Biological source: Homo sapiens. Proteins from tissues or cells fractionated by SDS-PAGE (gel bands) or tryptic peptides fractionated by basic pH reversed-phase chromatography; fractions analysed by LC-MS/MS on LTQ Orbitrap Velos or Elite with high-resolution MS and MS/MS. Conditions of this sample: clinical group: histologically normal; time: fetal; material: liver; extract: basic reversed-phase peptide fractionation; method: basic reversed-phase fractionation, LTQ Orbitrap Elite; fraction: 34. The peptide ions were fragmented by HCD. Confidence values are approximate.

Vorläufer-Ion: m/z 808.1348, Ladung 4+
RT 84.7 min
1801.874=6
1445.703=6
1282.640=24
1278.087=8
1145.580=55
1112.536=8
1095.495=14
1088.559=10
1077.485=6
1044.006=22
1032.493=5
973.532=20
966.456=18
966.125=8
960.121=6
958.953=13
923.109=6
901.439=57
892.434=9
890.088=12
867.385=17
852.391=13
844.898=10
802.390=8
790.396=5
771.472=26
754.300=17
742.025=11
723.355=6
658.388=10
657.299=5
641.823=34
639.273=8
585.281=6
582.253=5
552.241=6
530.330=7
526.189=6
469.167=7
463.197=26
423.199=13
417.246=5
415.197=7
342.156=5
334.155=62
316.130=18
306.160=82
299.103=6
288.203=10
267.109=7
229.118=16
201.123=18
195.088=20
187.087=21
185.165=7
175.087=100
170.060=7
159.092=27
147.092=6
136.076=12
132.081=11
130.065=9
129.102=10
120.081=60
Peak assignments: 120.081 is Imm-F | 136.076 is Imm-Y | 159.092 is Imm-W | 195.088 is internal-HG | 201.123 is internal-IS | 229.118 is internal-EV | 267.109 is internal-EH | 288.203 is y2 | 306.160 is a2 | 316.130 is internal-WE | 334.155 is b2 | 415.197 is internal-WEV | 417.246 is y3 | 423.199 is internal-HGID | 463.197 is b3 | 469.167 is internal-SDEH | 530.330 is y4 | 641.823 is y11(2+) | 657.299 is internal-PTGTYH | 658.388 is y5 | 723.355 is y12(2+) | 742.025 is y20(3+) | 771.472 is y6 | 802.390 is y14(2+) | 852.391 is y23(3+) | 890.088 is y24(3+) | 892.434 is y16-H2O(2+) | 901.439 is y16(2+) | 923.109 is y25(3+) | 958.953 is y17(2+) | 966.125 is y26(3+) | 966.456 is y26(3+) M+1 | 973.532 is y8 | 1044.006 is y19(2+) | 1088.559 is y9 | 1112.536 is y20(2+) | 1145.580 is y10 | 1278.087 is y23(2+) | 1282.640 is y11 | 1445.703 is y12 | 1801.874 is y16
Proposed sequence: FWEVISDEHGIDPTGTYHGDSDLQLERI
Certainty: 0.99
Monoisotopic mass: 3228.5000 Da
Precursor mass error: +3.1 ppm
Matched intensity: 73%
Bond coverage: 19 of 27
Measured neutral mass: 3228.510 Da